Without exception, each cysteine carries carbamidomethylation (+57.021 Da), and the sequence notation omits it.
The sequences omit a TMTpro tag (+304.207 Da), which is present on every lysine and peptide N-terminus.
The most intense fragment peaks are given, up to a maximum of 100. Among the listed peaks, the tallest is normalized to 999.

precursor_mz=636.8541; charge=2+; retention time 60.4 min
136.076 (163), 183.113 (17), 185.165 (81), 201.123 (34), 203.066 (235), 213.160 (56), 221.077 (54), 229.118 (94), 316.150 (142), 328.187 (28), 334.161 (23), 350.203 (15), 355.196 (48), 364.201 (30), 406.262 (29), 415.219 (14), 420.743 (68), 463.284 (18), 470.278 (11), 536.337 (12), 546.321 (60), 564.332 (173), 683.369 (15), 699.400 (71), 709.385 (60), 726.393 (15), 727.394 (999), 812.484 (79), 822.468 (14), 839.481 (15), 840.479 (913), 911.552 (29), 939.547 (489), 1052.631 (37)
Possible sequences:
1. TGTYIVLDS (confident)
Modified residues: only the fixed ones; Formula: C51[13C]7H94N10[15N]2O19; Error: +0.2 ppm; Intensity explained: 91%; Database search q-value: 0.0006; Observed mass: 1271.694 Da; Specificity: one end was not made by the enzyme; Residues the ladder does not order: D8-S9
Ion assignments: immonium Y = 136.076, internal-IV-28 = 185.165, internal-LD-28 = 201.123, y2-18 = 203.066, internal-IV = 213.160, y2 = 221.077, internal-LD = 229.118, y3-18 = 316.150, internal-VLD = 328.187, y3 = 334.161, b1 = 406.262, y4-18 = 415.219, b2 = 463.284, a3 = 536.337, b3 = 564.332, a4 = 699.400, b4 = 727.394, a5 = 812.484, b5-18 = 822.468, b5 = 840.479, a6 = 911.552, b6 = 939.547, b7 = 1052.631

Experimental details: Taxonomy: Mus musculus. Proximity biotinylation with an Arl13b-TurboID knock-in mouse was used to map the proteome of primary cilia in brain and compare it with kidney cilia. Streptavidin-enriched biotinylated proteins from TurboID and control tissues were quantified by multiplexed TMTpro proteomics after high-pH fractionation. Sample conditions: extract: streptavidin-enriched biotinylated proteins; fraction: fraction 4. Proteolysis: trypsin. MS2 fragmentation method: HCD.